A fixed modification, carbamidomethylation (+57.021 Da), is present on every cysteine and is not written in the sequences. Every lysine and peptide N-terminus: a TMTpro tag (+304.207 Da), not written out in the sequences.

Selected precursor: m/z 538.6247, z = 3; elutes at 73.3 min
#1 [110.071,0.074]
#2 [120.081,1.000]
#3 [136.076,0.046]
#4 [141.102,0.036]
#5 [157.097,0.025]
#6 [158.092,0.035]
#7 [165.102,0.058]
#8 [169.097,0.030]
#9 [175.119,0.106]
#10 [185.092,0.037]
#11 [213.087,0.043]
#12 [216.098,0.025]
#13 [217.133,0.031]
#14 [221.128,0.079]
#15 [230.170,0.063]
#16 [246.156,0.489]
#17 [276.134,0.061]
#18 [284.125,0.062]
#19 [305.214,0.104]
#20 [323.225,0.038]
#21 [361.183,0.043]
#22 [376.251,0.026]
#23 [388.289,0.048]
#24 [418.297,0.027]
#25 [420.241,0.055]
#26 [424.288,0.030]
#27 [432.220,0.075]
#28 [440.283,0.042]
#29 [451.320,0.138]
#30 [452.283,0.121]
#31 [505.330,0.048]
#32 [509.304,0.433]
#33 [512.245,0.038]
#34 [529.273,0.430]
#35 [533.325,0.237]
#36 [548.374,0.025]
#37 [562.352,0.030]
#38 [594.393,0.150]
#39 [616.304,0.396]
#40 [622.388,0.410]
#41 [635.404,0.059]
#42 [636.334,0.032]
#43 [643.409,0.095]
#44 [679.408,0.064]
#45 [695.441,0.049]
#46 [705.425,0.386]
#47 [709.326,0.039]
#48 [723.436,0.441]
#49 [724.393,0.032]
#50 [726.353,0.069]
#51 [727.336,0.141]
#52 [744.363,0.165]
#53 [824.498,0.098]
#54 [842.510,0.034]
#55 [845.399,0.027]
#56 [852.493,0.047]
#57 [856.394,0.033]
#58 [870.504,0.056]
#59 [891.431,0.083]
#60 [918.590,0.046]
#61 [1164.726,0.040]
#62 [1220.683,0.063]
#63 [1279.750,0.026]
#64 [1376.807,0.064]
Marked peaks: 175.119: y1+, 246.156: y2+, 361.183: y3+, 432.220: y4+, 529.273: y5+, 616.304: y6+, 744.363: y7+, 891.431: y8+, 452.283: b1+, 509.304: b2+, 622.388: b3+, 723.436: b4+, 870.504: b5+, 158.092: y1-NH3+, 512.245: y5-NH3+, 726.353: y7-H2O+, 727.336: y7-NH3+, 705.425: b4-H2O+, 852.493: b5-H2O+, 424.288: a1+, 594.393: a3+, 695.441: a4+, 842.510: a5+, 141.102: PA-CO internal, 157.097: SP-CO internal, 169.097: PA internal, 185.092: SP internal, 216.098: QS internal, 276.134: FQ internal, 284.125: PAD internal, 120.081: F immonium, 305.214: intact tag
Peptide candidates: {"FGLTFQSPADAR": "near certain, 99%"}
Modifications: only the fixed ones | Monoisotopic mass: 1612.8534 Da | Explained intensity: 75% | Cleavages seen: 11 of 11 | Measured neutral mass: 1612.852 Da | Residues whose order the peaks leave open: none

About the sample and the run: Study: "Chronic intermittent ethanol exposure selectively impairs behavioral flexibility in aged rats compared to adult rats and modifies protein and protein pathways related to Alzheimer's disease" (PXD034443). The biological source of the sample is Rattus norvegicus. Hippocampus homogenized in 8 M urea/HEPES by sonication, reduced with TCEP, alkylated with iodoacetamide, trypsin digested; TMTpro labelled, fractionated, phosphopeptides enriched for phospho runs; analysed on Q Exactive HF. Sample details: material: hippocampus; time: young adult (8 weeks old at start); tmt mix: ethanol gavage and water gavage rats; fraction: 13. Enzyme: trypsin. Instrument for these spectra: Q Exactive HF.